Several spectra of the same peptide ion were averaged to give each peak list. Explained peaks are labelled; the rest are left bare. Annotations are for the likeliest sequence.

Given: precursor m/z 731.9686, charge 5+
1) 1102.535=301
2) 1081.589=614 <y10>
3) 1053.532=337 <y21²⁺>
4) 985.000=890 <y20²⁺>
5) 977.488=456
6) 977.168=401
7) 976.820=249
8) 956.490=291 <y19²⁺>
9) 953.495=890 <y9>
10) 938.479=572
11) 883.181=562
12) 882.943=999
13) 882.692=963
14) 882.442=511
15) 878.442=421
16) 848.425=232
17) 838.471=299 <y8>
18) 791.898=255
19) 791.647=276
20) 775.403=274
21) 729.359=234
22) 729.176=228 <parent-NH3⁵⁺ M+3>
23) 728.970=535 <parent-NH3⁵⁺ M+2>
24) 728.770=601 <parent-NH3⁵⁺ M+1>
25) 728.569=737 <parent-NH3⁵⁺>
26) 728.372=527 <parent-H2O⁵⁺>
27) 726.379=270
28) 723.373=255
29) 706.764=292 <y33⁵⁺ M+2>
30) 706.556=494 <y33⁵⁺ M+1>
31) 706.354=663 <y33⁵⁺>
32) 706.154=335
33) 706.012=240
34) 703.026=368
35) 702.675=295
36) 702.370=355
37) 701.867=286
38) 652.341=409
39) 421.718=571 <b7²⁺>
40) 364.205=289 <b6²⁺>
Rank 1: KHNLPHN[Deamidated]SLN[Deamidated]FVFHGGSGSTAQEIKDSVSYGVVK
Certainty: weak, 55%
Alternatives: KHN[Deamidated]LPHNSLN[Deamidated]FVFHGGSGSTAQEIKDSVSYGVVK, very weak, 30%; KHN[Deamidated]LPHN[Deamidated]SLNFVFHGGSGSTAQEIKDSVSYGVVK, very weak, 10%
These differ only in where the modification sits.
Protein's organism: Escherichia coli

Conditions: This one is from Escherichia coli. Precursors were fragmented using HCD.